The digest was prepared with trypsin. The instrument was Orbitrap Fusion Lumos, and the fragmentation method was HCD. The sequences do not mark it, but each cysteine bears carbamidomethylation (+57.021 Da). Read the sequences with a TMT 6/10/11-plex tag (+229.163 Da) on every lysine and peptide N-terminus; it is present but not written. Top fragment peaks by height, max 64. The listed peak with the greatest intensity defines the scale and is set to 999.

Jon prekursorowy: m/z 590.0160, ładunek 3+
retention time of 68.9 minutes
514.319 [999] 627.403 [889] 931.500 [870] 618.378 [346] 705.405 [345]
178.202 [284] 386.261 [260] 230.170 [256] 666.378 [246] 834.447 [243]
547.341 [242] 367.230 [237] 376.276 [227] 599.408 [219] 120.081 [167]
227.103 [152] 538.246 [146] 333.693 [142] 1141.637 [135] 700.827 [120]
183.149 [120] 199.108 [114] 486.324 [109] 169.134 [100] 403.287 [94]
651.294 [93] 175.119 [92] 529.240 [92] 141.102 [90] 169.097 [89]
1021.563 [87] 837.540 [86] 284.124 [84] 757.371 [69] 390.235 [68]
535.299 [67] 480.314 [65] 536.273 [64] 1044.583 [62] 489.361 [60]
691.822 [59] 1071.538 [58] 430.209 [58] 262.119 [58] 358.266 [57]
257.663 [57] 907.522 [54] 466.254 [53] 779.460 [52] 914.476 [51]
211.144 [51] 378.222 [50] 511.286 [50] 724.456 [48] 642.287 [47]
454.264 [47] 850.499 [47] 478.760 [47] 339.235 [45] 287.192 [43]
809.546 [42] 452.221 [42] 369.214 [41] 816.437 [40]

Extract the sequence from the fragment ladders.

Converting the precursor at m/z 590.0160 (3+) to neutral mass gives 1767.026 Da.

y fragments, read from the C-terminus, starting with one water and one proton (19.018):
y1 175.119: +156.101 = R
y 535.299: +360.180 = a gap of unknown composition
y 705.405: +170.106 = possibly A + V, or G + L/I (order not shown)
y 834.447: +129.042 = E
y 931.500: +97.053 = P
y 1044.583: +113.083 = L/I
y 1141.637: +97.054 = P
Gap between the last y ion and the whole peptide (MH+): 626.40 = a gap of unknown composition

Stepping through the b ions from the N-terminus, beginning from a proton (1.007):
b1 287.192: +286.185 = G with the terminal +229.16
b2 386.261: +99.069 = V
b3 514.319: +128.058 = Q
b4 627.403: +113.084 = L/I
b5 724.456: +97.053 = P
b6 837.540: +113.084 = L/I

So far the sequence reads GVQLPLPE[170.106][360.180]R, with masses in place of the unread parts. L is written for L/I.

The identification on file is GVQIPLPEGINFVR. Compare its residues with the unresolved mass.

GI weighs 170.106, for the gap of 170.106.
NFV weighs 360.180, for the gap of 360.180.
Its calculated mass is 1767.025 Da, and the precursor gives 1767.026.

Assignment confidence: very strong, 99%
Annotated peaks:
ion	m/z
F immonium	120.081
y1	175.119
internal IP-CO	183.149
internal PE-CO	199.108
internal IP	211.144
internal PE	227.103
tag ion	230.170
internal NF	262.119
internal PEG	284.124
b1	287.192
a2	358.266
b2	386.261
y8 2+	466.254
a3	486.324
b3	514.319
y4	535.299
a4	599.408
b4	627.403
y6	705.405
b5	724.456
a6	809.546
y7-H2O	816.437
y7	834.447
b6	837.540
y8-NH3	914.476
y8	931.500
y9	1044.583
y10	1141.637